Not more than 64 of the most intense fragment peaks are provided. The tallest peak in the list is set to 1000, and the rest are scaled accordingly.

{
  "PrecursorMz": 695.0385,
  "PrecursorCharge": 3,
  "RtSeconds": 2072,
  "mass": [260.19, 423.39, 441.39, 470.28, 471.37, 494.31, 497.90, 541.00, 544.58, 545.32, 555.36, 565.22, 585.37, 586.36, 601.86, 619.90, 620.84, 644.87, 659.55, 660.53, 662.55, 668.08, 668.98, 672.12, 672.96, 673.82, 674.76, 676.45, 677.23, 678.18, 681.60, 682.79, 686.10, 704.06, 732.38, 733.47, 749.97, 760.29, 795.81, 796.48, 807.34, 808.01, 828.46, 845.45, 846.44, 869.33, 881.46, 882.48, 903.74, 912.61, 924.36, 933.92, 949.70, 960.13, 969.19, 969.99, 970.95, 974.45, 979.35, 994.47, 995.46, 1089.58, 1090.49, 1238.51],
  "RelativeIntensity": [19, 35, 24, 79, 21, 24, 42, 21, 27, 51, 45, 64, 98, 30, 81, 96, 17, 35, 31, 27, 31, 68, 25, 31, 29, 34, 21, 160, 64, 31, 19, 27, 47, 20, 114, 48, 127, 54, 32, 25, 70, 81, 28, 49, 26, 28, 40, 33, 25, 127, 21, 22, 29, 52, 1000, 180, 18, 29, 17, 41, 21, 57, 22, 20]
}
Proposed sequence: GKIEPADAVIDEIM(ox)DPILK
P(correct): 99%
Modifications: oxidation on M14
Mass error: +0.9 ppm
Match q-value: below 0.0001
Fragment assignments:
- 969.19: b18++
- 676.45: b13++
- 749.97: b14++
- 912.61: b17++
- 732.38: y6
- 585.37: y5
- 619.90: b12++
- 601.86: y10++
- 470.28: y4
- 807.34: b15++
- 1089.58: y9
- 545.32: y9++
- 845.45: y7
- 733.47: y6 isotope
- 555.36: b11++
- 497.90: b10++
- 994.47: b10
- 881.46: b9
- 586.36: y5 isotope
- 949.70: y17++
- 974.45: y8
- 846.44: y7 isotope
- 441.39: b9++
- 1090.49: y9 isotope
- 995.46: b10 isotope
- 471.37: y4 isotope
- 1238.51: b12
- 260.19: y2

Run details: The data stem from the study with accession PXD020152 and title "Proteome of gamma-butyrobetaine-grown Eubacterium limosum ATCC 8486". Species: Eubacterium limosum. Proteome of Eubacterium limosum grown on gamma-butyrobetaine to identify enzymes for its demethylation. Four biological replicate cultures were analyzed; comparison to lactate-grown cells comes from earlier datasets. Experimental condition: strain: ATCC 8486; genome: CP019962.1; material: cells; treatment: gamma-butyrobetaine as growth substrate; dose: 50 mM; medium: defined anaerobic low salt medium. Digestion was done with trypsin. The spectra were recorded on Orbitrap Fusion. Expect fragment mass errors of up to 0.5 m/z.